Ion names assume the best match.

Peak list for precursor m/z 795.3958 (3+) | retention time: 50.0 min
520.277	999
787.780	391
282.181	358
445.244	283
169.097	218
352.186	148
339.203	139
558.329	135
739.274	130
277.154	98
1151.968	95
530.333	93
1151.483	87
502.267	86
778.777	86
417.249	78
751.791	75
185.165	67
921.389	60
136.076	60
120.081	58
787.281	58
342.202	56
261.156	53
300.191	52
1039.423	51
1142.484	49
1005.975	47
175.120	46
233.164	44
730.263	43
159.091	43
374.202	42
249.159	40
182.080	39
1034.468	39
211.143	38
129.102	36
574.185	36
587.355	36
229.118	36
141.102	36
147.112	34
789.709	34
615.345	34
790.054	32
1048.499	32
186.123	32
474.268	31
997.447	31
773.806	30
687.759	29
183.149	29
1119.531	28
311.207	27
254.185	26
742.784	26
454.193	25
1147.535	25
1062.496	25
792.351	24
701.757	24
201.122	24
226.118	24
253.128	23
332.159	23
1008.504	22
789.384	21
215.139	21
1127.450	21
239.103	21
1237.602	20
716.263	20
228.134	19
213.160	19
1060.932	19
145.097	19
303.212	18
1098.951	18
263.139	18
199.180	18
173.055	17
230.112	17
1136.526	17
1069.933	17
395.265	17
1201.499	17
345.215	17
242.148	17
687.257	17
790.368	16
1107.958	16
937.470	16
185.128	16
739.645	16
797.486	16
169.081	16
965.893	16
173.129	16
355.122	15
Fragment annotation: 147.112 y(1) +K; 261.156 y(2) +N; 937.470 y(8); 1008.504 y(9) +A; 1237.602 y(11) +TQ; 332.159 b(5) 2+; 792.351 b(6) +E; 921.389 b(7) +E; 1034.468 b(8) +L; 1005.975 b(17) 2+; 1062.496 b(18) 2+ +I; 1119.531 b(19) 2+ +N; 129.102 y(1)-H2O; 997.447 b(17)-NH3 2+; 789.384 parent-H2O 3+; 789.709 parent-NH3 3+; 136.076 imm(Y)
Peptide: ERDVYEELLTQAEIQGNINK + a sodium ion in place of a proton (+21.982 Da) (site open) - 0.40
Precursor neutral mass: 2383.166 Da

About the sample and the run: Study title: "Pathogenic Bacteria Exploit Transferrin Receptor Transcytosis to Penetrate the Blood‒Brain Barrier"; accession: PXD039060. In terms of species, the sample is from Homo sapiens. Experimental condition: strain: HBMEC (human brain microvascular endothelial cells). Cleavage enzyme: trypsin. The instrument was Q Exactive HF, and the fragmentation method was HCD.